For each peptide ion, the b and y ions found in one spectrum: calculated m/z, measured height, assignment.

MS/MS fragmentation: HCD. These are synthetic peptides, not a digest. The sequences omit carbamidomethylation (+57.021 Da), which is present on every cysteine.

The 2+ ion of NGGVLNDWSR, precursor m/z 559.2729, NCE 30
(172.072, 323) = b2
(175.119, 101) = y1
(229.093, 589) = b3
(262.151, 57) = y2
(328.162, 146) = b4
(395.696, 40) = y6^2
(448.230, 173) = y3
(502.251, 10) = y9^2
(563.257, 145) = y4
(677.300, 504) = y5
(790.384, 1000) = y6
(889.453, 198) = y7
(946.474, 216) = y8
(1003.496, 82) = y9

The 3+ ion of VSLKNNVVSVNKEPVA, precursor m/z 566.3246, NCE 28
(187.108, 170) = b2
(189.123, 38) = y2
(286.176, 184) = y3
(328.690, 153) = b6^2
(329.182, 47) = y6^2
(378.224, 408) = b7^2
(415.219, 61) = y4
(422.232, 23) = y8^2
(427.758, 83) = b8^2
(471.274, 148) = b9^2
(471.766, 52) = y9^2
(521.301, 15) = y10^2
(542.330, 34) = b5
(543.314, 77) = y5
(641.878, 26) = b12^2
(656.373, 877) = b6
(657.357, 694) = y6
(699.391, 14) = y13^2
(706.399, 841) = b13^2
(754.925, 216) = b14^2
(755.441, 1000) = b7
(755.933, 80) = y14^2
(756.425, 412) = y7
(799.449, 51) = y15^2
(804.459, 104) = b15^2
(843.457, 686) = y8
(854.509, 147) = b8
(941.541, 47) = b9
(942.525, 236) = y9
(1040.610, 19) = b10
(1041.594, 12) = y10
(1154.653, 13) = b11
(1269.680, 6) = y12

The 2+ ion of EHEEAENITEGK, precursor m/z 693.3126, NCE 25
(147.113, 57) = y1
(204.134, 392) = y2
(267.109, 1000) = b2
(333.177, 178) = y3
(396.151, 378) = b3
(420.162, 3) = b7^2
(434.225, 366) = y4
(476.704, 6) = b8^2
(525.194, 137) = b4
(527.228, 13) = b9^2
(547.309, 75) = y5
(560.262, 5) = y10^2
(591.749, 4) = b10^2
(596.231, 91) = b5
(628.791, 480) = y11^2
(661.352, 199) = y6
(725.274, 77) = b6
(790.394, 214) = y7
(839.317, 45) = b7
(861.431, 300) = y8
(952.401, 95) = b8
(990.474, 356) = y9
(1053.448, 35) = b9
(1119.516, 673) = y10
(1182.491, 67) = b10
(1239.512, 23) = b11

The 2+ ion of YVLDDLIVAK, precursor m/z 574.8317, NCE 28
(147.113, 15) = y1
(218.150, 31) = y2
(263.139, 360) = b2
(317.218, 66) = y3
(376.223, 19) = b3
(430.302, 22) = y4
(443.766, 24) = y8^2
(491.250, 8) = b4
(493.300, 8) = y9^2
(543.386, 38) = y5
(606.277, 7) = b5
(658.413, 68) = y6
(719.361, 9) = b6
(773.440, 224) = y7
(832.445, 4) = b7
(886.524, 1000) = y8
(931.513, 2) = b8
(985.593, 85) = y9

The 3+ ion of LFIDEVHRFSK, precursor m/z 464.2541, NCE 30
(147.113, 141) = y1
(234.145, 47) = y2
(261.160, 192) = b2
(337.690, 46) = y5^2
(374.244, 4) = b3
(381.213, 41) = y3
(387.224, 59) = y6^2
(451.746, 185) = y7^2
(509.259, 414) = y8^2
(537.314, 104) = y4
(565.801, 1000) = y9^2
(639.336, 573) = y10^2
(674.373, 226) = y5
(773.442, 87) = y6
(902.484, 60) = y7
(1017.511, 148) = y8
(1130.595, 4) = y9

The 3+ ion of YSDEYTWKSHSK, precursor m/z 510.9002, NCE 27
(147.113, 45) = y1
(234.145, 37) = y2
(251.103, 117) = b2
(293.669, 9) = y5^2
(366.130, 9) = b3
(371.204, 10) = y3
(437.233, 21) = y7^2
(458.236, 60) = y4
(495.172, 16) = b4
(518.764, 84) = y8^2
(583.285, 113) = y9^2
(586.331, 37) = y5
(640.799, 576) = y10^2
(684.315, 1000) = y11^2
(772.410, 32) = y6
(873.458, 27) = y7
(1036.521, 10) = y8

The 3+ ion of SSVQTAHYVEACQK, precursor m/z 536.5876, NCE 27
(147.113, 35) = y1
(175.071, 279) = b2
(274.140, 34) = b3
(275.171, 29) = y2
(356.175, 8) = b7^2
(402.198, 17) = b4
(435.202, 46) = y3
(437.706, 13) = b8^2
(449.210, 13) = y7^2
(487.241, 7) = b9^2
(503.246, 7) = b5
(506.239, 96) = y4
(517.740, 189) = y8^2
(551.762, 6) = b10^2
(553.258, 127) = y9^2
(603.782, 576) = y10^2
(635.282, 174) = y5
(667.812, 862) = y11^2
(711.342, 23) = b7
(717.346, 1000) = y12^2
(734.350, 135) = y6
(760.862, 248) = y13^2
(874.405, 18) = b8
(897.413, 153) = y7
(973.474, 8) = b9
(1034.472, 64) = y8
(1105.510, 28) = y9
(1206.557, 34) = y10

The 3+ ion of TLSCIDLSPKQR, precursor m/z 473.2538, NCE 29
(175.119, 153) = y1
(215.139, 241) = b2
(216.140, 38) = y3^2
(264.666, 56) = y4^2
(303.178, 36) = y2
(364.724, 70) = y6^2
(422.238, 97) = y7^2
(478.780, 105) = y8^2
(528.325, 178) = y4
(558.292, 60) = b10^2
(558.795, 200) = y9^2
(602.311, 1000) = y10^2
(615.357, 148) = y5
(658.853, 45) = y11^2
(728.441, 63) = y6
(843.468, 146) = y7
(956.552, 66) = y8

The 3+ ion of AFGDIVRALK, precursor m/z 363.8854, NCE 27
(147.113, 225) = y1
(219.113, 98) = b2
(244.171, 2) = y4^2
(260.197, 35) = y2
(276.134, 4) = b3
(293.705, 16) = y5^2
(331.234, 28) = y3
(350.247, 330) = y6^2
(380.211, 11) = b7^2
(391.161, 2) = b4
(407.761, 141) = y7^2
(436.272, 1000) = y8^2
(487.335, 117) = y4
(509.806, 261) = y9^2
(586.404, 280) = y5
(699.488, 113) = y6
(759.415, 20) = b7
(814.515, 55) = y7
(830.452, 1) = b8
(871.536, 93) = y8

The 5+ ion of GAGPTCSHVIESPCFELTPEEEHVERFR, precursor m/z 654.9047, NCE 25
(129.066, 49) = b2
(175.119, 21) = y1
(186.087, 26) = b3
(422.233, 23) = y6^2
(443.218, 156) = y10^3
(476.900, 59) = y11^3
(478.288, 13) = y3
(486.754, 19) = y7^2
(490.735, 10) = b10^2
(551.275, 44) = y8^2
(555.256, 27) = b11^2
(598.772, 81) = b12^2
(606.632, 14) = y14^3
(615.797, 37) = y9^2
(647.298, 52) = b13^2
(664.323, 1000) = y10^2
(692.327, 74) = y16^3
(714.847, 436) = y11^2
(727.314, 125) = b14^2
(764.351, 23) = y18^3
(771.389, 456) = y12^2
(800.848, 48) = b15^2
(835.910, 236) = y13^2
(865.369, 96) = b16^2
(867.378, 16) = b9
(909.444, 210) = y14^2
(921.911, 13) = b17^2
(980.462, 36) = b10
(989.460, 22) = y15^2
(1037.986, 21) = y16^2
(1109.504, 37) = b11
(1196.536, 50) = b12

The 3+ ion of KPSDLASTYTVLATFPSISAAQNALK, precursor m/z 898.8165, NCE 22
(147.113, 40) = y1
(260.197, 27) = y2
(331.234, 20) = y3
(445.277, 35) = y4
(541.298, 23) = b5
(550.309, 545) = y11^2
(582.301, 61) = b11^2
(623.843, 123) = y12^2
(638.843, 89) = b12^2
(644.373, 50) = y6
(674.361, 114) = b13^2
(674.367, 114) = y13^2
(699.367, 32) = b7
(709.886, 24) = y14^2
(715.410, 83) = y7
(724.885, 135) = b14^2
(766.428, 40) = y15^2
(798.419, 108) = b15^2
(800.415, 23) = b8
(802.442, 188) = y8
(890.462, 111) = b17^2
(915.526, 51) = y9
(1002.558, 56) = y10
(1061.557, 36) = b21^2
(1064.526, 64) = b10
(1099.611, 1000) = y11
(1163.594, 58) = b11
(1235.147, 64) = y24^2
(1246.679, 95) = y12
(1276.678, 33) = b12
(1347.715, 96) = b13
(1347.727, 96) = y13
(1418.764, 48) = y14
(1448.763, 37) = b14
(1595.832, 64) = b15